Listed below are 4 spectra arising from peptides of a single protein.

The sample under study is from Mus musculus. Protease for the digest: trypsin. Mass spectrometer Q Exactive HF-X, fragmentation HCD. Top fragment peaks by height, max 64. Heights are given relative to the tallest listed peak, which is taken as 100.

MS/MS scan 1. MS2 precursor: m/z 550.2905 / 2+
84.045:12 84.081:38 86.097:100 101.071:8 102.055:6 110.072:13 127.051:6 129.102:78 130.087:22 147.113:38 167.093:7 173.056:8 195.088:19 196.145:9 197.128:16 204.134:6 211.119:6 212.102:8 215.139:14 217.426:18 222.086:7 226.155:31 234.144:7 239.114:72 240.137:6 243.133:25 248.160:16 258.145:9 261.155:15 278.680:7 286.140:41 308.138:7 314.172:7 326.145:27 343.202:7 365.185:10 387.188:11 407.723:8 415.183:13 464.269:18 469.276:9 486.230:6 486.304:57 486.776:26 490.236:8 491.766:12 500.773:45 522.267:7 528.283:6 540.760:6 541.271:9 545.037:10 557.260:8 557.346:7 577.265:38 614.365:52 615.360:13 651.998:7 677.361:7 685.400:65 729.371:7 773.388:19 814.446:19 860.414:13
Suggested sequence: GDLEAGAPKNK
Estimated probability: 99%
Interpreted peaks: {"147.113": "y(1) +K", "261.155": "y(2) +N", "486.304": "y(4) +PK", "557.346": "y(5) +A", "614.365": "y(6) +G", "685.400": "y(7) +A", "343.202": "y(7) 2+", "814.446": "y(8) +E", "407.723": "y(8) 2+", "464.269": "y(9) 2+ +L", "173.056": "b(2) +GD", "286.140": "b(3) +L", "415.183": "b(4) +E", "129.102": "y(1)-H2O", "130.087": "y(1)-NH3", "469.276": "y(4)-NH3", "258.145": "a(3)", "387.188": "a(4)", "314.172": "internal LEA", "84.045": "immonium E-H2O", "84.081": "immonium K-NH3", "86.097": "immonium L/I", "102.055": "immonium E"}

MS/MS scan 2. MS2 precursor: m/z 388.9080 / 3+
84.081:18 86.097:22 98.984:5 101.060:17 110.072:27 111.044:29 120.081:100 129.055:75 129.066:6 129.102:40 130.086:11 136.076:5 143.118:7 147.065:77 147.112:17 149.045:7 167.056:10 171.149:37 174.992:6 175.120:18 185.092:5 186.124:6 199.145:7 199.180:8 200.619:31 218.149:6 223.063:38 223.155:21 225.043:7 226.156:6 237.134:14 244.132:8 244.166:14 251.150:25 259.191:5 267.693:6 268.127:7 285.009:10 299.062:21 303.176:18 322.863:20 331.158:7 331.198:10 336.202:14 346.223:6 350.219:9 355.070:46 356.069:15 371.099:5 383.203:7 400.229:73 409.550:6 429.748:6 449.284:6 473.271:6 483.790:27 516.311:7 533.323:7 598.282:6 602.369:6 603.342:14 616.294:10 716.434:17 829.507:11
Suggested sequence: VVHLLSGKSPK
Estimated probability: 99%
Interpreted peaks: {"147.112": "y(1) +K", "244.166": "y(2) +P", "331.198": "y(3) +S", "516.311": "y(5) +GK", "603.342": "y(6) +S", "716.434": "y(7) +L", "829.507": "y(8) +L", "483.790": "y(9) 2+ +H", "322.863": "y(9) 3+", "533.323": "y(10) 2+ +V", "199.145": "b(2) +VV", "336.202": "b(3) +H", "449.284": "b(4) +L", "129.102": "y(1)-H2O", "130.086": "y(1)-NH3", "226.156": "y(2)-H2O", "171.149": "a(2)", "350.219": "internal VHL", "84.081": "immonium K-NH3", "86.097": "immonium L/I", "110.072": "immonium H"}

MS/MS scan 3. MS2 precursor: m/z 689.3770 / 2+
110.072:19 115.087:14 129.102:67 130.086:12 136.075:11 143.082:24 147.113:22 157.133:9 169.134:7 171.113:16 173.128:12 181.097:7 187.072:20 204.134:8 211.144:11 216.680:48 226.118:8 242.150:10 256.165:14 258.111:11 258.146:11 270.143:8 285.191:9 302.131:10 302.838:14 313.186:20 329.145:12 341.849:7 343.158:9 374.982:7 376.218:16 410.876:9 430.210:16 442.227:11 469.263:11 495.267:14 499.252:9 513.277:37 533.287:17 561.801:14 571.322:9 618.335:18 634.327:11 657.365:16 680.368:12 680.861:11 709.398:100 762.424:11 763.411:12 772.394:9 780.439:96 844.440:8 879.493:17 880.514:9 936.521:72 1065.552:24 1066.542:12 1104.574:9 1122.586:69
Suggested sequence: AALGQ(+0.98)GVAPVHTQK
Estimated probability: 99%
Interpreted peaks: {"147.113": "y(1) +K", "376.218": "y(3) +TQ", "513.277": "y(4) +H", "709.398": "y(6) +PV", "780.439": "y(7) +A", "879.493": "y(8) +V", "936.521": "y(9) +G", "1065.552": "y(10) +Q(+0.98)", "533.287": "y(10) 2+", "1122.586": "y(11) +G", "561.801": "y(11) 2+", "618.335": "y(12) 2+ +L", "143.082": "b(2) +AA", "256.165": "b(3) +L", "313.186": "b(4) +G", "442.227": "b(5) +Q(+0.98)", "499.252": "b(6) +G", "129.102": "y(1)-H2O", "130.086": "y(1)-NH3", "258.146": "y(2)-NH3", "495.267": "y(4)-H2O", "762.424": "y(7)-H2O", "763.411": "y(7)-NH3", "1104.574": "y(11)-H2O", "115.087": "a(2)", "285.191": "a(4)", "680.368": "prec-H2O 2+", "680.861": "prec-NH3 2+", "171.113": "internal LG", "187.072": "internal GQ(+0.98)", "242.150": "internal ALG", "343.158": "internal GQ(+0.98)GV", "110.072": "immonium H"}

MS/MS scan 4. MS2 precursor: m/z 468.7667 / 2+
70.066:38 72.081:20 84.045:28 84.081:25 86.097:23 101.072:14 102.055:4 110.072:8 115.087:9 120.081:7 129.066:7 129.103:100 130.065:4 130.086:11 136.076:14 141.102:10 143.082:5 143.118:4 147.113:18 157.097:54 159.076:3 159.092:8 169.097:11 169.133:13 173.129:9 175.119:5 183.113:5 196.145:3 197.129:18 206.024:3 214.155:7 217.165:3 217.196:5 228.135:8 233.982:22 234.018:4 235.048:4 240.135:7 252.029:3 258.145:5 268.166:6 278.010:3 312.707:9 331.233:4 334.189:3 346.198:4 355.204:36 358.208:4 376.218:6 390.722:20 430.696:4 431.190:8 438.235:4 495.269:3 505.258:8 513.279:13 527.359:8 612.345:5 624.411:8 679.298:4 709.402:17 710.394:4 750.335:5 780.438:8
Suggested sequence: GVAPVHTQK
Estimated probability: 99%
Interpreted peaks: {"147.113": "y(1) +K", "376.218": "y(3) +TQ", "513.279": "y(4) +H", "612.345": "y(5) +V", "709.402": "y(6) +P", "355.204": "y(6) 2+", "780.438": "y(7) +A", "390.722": "y(7) 2+", "157.097": "b(2) +GV", "228.135": "b(3) +A", "130.086": "y(1)-NH3", "258.145": "y(2)-NH3", "358.208": "y(3)-H2O", "495.269": "y(4)-H2O", "346.198": "y(6)-H2O 2+", "129.103": "a(2)", "141.102": "internal AP-CO", "169.097": "internal AP", "169.133": "internal PV-CO", "197.129": "internal PV", "268.166": "internal VAP", "334.189": "internal PVH", "70.066": "immonium P", "72.081": "immonium V", "84.045": "immonium Q-NH3", "84.081": "immonium K-NH3", "101.072": "immonium Q", "110.072": "immonium H"}

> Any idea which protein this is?
Treacle protein (Tcof1, O08784).

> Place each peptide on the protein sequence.
VVHLLSGKSPK (146-156), AALGQGVAPVHTQK (636-649), GVAPVHTQK (641-649), GDLEAGAPKNK (1192-1202).

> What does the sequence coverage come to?
Residues covered: 36; residues in the protein: 1320; coverage: 3%.